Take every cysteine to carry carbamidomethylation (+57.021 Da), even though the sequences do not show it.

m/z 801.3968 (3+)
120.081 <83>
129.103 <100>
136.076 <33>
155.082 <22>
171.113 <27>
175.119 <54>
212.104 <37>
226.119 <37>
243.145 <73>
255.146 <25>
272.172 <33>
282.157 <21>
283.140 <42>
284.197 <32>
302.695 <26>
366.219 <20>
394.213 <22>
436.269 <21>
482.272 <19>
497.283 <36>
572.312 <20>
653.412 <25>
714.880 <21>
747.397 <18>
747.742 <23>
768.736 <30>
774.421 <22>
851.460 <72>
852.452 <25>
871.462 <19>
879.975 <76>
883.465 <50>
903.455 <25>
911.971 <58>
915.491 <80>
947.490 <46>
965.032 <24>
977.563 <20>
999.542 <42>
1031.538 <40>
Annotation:
* 175.119 = y1
* 272.172 = y2
* 883.465 = y18++
* 911.971 = y19++
* 947.490 = y20++
* 243.145 = b2
* 255.146 = y2-NH3
* 851.460 = y18-CH4SO++
* 879.975 = y19-CH4SO++
* 903.455 = y19-NH3++
* 915.491 = y20-CH4SO++
* 1031.538 = y22-H3PO4++
* 226.119 = b2-NH3
* 482.272 = b5-H3PO4
* 768.736 = precursor-H3PO4+++
* 212.104 = int(GPG)
* 283.140 = int(PNA)
First choice: KNS(ph)VAGPGPNAAAQAAVTAAM(ox)RPR
Match confidence: 90%
Modified residues: phosphorylation on S3 and oxidation on M21 | Molecular formula: C96H165N34O34PS | Bond coverage: 6 of 23 | Protein's organism: Neurospora crassa | Residues whose order the peaks leave open: K1-N2, S3-V4, P7-R22

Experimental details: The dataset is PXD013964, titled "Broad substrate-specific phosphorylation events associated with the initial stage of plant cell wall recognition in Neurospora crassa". Source species: Neurospora crassa. Sample conditions: strain: FGSC 2489; genotype: wild type; medium: Vogel's salts, pre-grown on 2% sucrose; treatment: D-xylose; dose: 2 mM; time: 2 minute; extract: IMAC phosphopeptide enrichment. Cleavage enzyme: trypsin. Spectra were acquired on Q Exactive.